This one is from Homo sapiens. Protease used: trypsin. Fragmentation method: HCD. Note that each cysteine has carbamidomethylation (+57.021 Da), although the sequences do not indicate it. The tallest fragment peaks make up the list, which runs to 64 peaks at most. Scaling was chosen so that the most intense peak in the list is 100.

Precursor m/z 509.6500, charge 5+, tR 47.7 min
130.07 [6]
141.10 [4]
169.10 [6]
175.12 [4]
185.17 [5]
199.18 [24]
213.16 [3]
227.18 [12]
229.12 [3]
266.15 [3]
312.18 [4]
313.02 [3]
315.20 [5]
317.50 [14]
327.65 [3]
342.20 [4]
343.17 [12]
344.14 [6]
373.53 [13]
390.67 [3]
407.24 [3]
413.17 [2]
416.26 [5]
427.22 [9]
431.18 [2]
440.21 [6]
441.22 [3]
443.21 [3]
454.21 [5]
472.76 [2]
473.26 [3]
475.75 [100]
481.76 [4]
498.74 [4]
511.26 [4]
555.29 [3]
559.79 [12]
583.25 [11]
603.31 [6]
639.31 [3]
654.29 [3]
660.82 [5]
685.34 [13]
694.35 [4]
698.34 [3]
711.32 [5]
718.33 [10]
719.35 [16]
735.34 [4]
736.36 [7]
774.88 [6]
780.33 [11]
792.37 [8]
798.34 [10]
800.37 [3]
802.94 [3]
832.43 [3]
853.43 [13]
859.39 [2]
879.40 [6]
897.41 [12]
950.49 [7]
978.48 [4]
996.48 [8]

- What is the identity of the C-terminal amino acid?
  R, that is, arginine.

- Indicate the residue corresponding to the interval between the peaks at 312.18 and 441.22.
  Difference 129.04, in line with glutamate (E) (residue mass 129.04).

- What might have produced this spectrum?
    MPPGAEAGSVVLDDSPAPPAPFEHR | 98%

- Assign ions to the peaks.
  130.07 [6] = ?
141.10 [4] = internal PA-CO
169.10 [6] = internal PA
175.12 [4] = y1
185.17 [5] = internal VL-CO
199.18 [24] = ?
213.16 [3] = internal VL
227.18 [12] = ?
229.12 [3] = y5+++
266.15 [3] = internal PAP
312.18 [4] = y2
313.02 [3] = ?
315.20 [5] = ?
317.50 [14] = y8+++
327.65 [3] = ?
342.20 [4] = ?
343.17 [12] = y5++
344.14 [6] = internal LDD
373.53 [13] = y10+++
390.67 [3] = ?
407.24 [3] = ?
413.17 [2] = ?
416.26 [5] = ?
427.22 [9] = y7++
431.18 [2] = internal LDDS
440.21 [6] = ?
441.22 [3] = y3
443.21 [3] = internal VLDD
454.21 [5] = b5
472.76 [2] = ?
473.26 [3] = ?
475.75 [100] = y8++
481.76 [4] = ?
498.74 [4] = ?
511.26 [4] = y9++
555.29 [3] = ?
559.79 [12] = y10++
583.25 [11] = b6
603.31 [6] = y11++
639.31 [3] = internal PPAPFE
654.29 [3] = b7
660.82 [5] = y12++
685.34 [13] = y5
694.35 [4] = ?
698.34 [3] = ?
711.32 [5] = b8
718.33 [10] = y13++
719.35 [16] = ?
735.34 [4] = ?
736.36 [7] = ?
774.88 [6] = y14++
780.33 [11] = b9-H2O
792.37 [8] = ?
798.34 [10] = b9
800.37 [3] = ?
802.94 [3] = ?
832.43 [3] = ?
853.43 [13] = y7
859.39 [2] = ?
879.40 [6] = b10-H2O
897.41 [12] = b10
950.49 [7] = y8
978.48 [4] = b11-H2O
996.48 [8] = b11

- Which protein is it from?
  Myosin light chain kinase 3 (MYLK3, Q32MK0), residues 476 to 500.